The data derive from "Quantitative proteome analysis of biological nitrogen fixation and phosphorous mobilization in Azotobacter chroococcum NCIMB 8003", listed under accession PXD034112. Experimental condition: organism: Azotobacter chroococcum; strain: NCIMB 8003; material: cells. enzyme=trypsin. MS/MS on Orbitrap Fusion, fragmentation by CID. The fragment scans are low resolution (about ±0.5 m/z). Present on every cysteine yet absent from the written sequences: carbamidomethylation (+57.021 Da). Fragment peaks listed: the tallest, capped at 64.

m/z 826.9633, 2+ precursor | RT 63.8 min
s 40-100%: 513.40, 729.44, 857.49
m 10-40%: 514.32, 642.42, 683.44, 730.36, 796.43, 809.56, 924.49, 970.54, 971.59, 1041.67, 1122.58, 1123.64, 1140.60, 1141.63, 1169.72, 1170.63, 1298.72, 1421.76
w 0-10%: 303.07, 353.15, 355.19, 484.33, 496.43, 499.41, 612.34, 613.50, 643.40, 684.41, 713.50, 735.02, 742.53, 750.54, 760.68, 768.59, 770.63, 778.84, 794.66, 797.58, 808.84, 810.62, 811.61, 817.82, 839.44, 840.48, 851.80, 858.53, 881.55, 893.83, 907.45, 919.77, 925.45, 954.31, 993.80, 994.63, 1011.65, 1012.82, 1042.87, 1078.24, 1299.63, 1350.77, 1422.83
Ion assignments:
303.07  y3
355.19  b4
484.33  b5
496.43  y5-NH3
513.40  y5
514.32  y5 isotope
612.34  b6
642.42  y6
643.40  y6 isotope
683.44  b7
684.41  b7 isotope
729.44  y7
730.36  y7 isotope
735.02  y14++
768.59  a8
770.63  y15++
796.43  b8
797.58  b8 isotope
839.44  y8-H2O
840.48  y8-NH3
857.49  y8
858.53  y8 isotope
907.45  b9-NH3
924.49  b9
925.45  b9 isotope
970.54  y9
971.59  y9 isotope
994.63  b10-NH3
1011.65  b10
1041.67  y10
1042.87  y10 isotope
1122.58  b11-H2O
1140.60  b11
1141.63  b11 isotope
1169.72  y11
1298.72  y12
1299.63  y12 isotope
1350.77  b13
1421.76  b14
1422.83  b14 isotope
Call: IAGLEQALQSEPLAGR
Match confidence: very high, 99%
Molecular formula: C71H121N21O24
Error: +13.7 ppm
Explained intensity: 80%
Bond coverage: 12 of 15
Order taken from the database: G3-L4, P12-L13, G15-R16